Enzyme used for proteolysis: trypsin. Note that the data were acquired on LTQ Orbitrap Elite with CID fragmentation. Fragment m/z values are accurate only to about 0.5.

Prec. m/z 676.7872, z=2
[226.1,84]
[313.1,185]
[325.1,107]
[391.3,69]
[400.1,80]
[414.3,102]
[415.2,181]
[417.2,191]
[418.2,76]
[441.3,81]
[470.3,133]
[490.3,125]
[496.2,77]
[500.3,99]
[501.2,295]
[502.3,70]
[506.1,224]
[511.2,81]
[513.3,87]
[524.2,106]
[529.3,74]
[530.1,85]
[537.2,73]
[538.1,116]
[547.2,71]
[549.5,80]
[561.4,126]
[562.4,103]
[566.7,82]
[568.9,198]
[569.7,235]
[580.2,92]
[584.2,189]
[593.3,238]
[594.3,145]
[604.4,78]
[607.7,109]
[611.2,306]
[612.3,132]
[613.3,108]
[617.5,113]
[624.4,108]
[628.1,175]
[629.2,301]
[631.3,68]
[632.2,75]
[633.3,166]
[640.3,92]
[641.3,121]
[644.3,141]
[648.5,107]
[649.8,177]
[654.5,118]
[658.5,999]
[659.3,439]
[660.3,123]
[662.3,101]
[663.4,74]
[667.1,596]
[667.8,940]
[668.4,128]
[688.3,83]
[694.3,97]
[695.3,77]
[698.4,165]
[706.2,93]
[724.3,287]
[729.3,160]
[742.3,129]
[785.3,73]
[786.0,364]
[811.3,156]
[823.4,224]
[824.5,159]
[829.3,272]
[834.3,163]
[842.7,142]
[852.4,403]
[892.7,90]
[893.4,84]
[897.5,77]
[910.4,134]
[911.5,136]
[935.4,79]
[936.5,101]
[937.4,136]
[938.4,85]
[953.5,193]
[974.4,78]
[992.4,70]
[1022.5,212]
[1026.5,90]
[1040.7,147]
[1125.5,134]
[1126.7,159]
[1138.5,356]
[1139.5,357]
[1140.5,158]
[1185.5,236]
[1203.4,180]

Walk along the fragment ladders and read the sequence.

Given a precursor m/z of 676.7872 and a charge of 2+, the neutral mass equals 1351.560 Da.

In the y series, reading runs from the C-terminus and begins at water plus a proton (19.018):
y2 313.1: +294.1 = a gap that fits F + F, or F + M(+15.99), or M + Y, or M(+15.99) + M(+15.99) (order open)
y3 400.1: +87.0 = S
y4 501.2: +101.1 = T
y5 629.2: +128.0 = K/Q
y6 742.3: +113.1 = L/I
y7 829.3: +87.0 = S
y8 992.4: +163.1 = Y
Last y -> MH+ (whole peptide): 360.2 = residues not identified by this step

b ladder from the N-terminus, baseline proton = 1.007:
b ion 524.2: +523.2 = residues not identified by this step
b ion 611.2: +87.0 = S
b ion 724.3: +113.1 = L/I
b ion 852.4: +128.1 = K/Q
b ion 1203.4: +351.0 = residues not identified by this step
Subtracting water and the last b ion from MH+: 131.2 = M

b 1203.4 plus y 313.1 differs from the neutral mass plus two protons by 162.9 = Y

Reading, N- to C-terminus: [gap 360.2]YSL(K/Q)TSYM (unresolved stretches are given as masses). L stands for leucine or isoleucine, which have the same mass.

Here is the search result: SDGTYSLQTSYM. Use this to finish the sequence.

SDGT weighs 360.128, for the gap of 360.2.
Whole peptide: calculated 1351.560 Da, measured 1351.560.

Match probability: 99%
Marked peaks:
precursor-H2O++ 667.8
b8 852.4
b6 611.2
y5 629.2
y4 501.2
b7 724.3
y7 829.3
b6-H2O 593.3
b11-H2O 1185.5
b5-H2O 506.1
y2 313.1
b11 1203.4
b8-H2O 834.3
y7-H2O 811.3
b6 13C 612.3
y6 742.3
b5 524.2
b7-H2O 706.2
y3 400.1
b9-H2O 935.4
y8-H2O 974.4
a5 496.2
y4 13C 502.3
y8 992.4